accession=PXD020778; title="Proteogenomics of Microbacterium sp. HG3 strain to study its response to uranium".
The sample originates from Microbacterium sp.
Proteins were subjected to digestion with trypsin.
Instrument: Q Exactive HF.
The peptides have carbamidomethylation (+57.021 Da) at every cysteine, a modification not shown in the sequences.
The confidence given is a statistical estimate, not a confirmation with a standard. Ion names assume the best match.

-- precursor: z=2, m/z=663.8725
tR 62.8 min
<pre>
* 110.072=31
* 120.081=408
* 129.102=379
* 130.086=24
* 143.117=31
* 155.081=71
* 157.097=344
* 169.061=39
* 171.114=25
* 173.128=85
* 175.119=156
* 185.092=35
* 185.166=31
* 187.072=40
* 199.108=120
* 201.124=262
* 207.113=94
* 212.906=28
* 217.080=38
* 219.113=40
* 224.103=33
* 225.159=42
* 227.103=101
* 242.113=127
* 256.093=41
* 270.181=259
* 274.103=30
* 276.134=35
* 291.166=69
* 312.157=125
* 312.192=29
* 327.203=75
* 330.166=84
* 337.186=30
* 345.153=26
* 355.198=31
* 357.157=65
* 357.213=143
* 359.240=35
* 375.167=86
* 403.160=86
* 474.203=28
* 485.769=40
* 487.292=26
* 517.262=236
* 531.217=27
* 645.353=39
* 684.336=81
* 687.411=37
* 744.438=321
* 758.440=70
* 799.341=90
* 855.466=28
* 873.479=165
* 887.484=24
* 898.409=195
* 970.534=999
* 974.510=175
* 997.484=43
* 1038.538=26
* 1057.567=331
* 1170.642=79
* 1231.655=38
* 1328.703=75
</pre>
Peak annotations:
y9	970.534
a2	129.102
b2	157.097
y10	1057.567
y7	744.438
internal LS	201.124
b3	270.181
y8	873.479
y1	175.119
b4	357.213
internal PE-CO	199.108
internal PE	227.103
internal LS-CO	173.128
y11	1170.642
y9^2	485.769
y6	687.411
y3	359.240
internal SP	185.092
y8-H2O	855.466
y4	487.292
First choice: GVLSPEGSLQALR (confidence 0.99)
Modified residues: none; Monoisotopic mass: 1325.7303 Da; Intensity explained: 56%; Cleavages seen: 9 of 12; Observed mass: 1325.730 Da
Another precursor seems to contribute: EGSFAGLPGSISEIKPESGK (3+), giving b2 187.072, b3 274.103, y3 291.166, y5 517.262, y6 645.353, y7 758.440, y8 887.484, y9 974.510, y12 1231.655, y13 1328.703